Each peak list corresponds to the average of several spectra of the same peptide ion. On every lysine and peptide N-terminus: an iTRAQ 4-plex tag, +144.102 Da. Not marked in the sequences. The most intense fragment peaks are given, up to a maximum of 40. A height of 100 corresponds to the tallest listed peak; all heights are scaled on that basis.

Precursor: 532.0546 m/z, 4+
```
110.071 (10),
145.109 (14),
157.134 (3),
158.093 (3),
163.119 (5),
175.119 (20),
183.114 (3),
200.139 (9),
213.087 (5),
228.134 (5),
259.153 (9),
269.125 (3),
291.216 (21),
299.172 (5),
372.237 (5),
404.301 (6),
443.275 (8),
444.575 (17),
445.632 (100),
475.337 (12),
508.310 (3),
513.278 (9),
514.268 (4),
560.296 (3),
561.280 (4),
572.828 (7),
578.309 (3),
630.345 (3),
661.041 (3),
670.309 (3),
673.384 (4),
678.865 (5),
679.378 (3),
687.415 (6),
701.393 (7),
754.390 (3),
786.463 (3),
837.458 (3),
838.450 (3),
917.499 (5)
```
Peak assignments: 291.22 (y1), 404.30 (y2), 475.34 (y3), 687.42 (y5), 508.31 (y8²⁺), 572.83 (y9²⁺), 630.35 (y10²⁺), 678.87 (y11²⁺), 259.15 (b1), 372.24 (b2), 443.28 (b3), 670.31 (internal PDEATR), 145.11 (tag ion), 679.38 (y11²⁺ M+1)
Peptide candidates:
1. NIAIGRPDEATRPDALK [0.99]
PTMs: only the fixed ones
Formula: C86[13C]6H157N27[15N]2O28
Calculated mass: 2124.1895 Da
Intensity explained: 30%
Source protein: Aquaporin TIP1-1 (TIP1-1, P25818)
Residues: 5-21
Organism: Arabidopsis thaliana
Residues the ladder does not order: I4-R6, A10-R12, P13-D14

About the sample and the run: Sample from Arabidopsis thaliana. The data were collected using HCD fragmentation.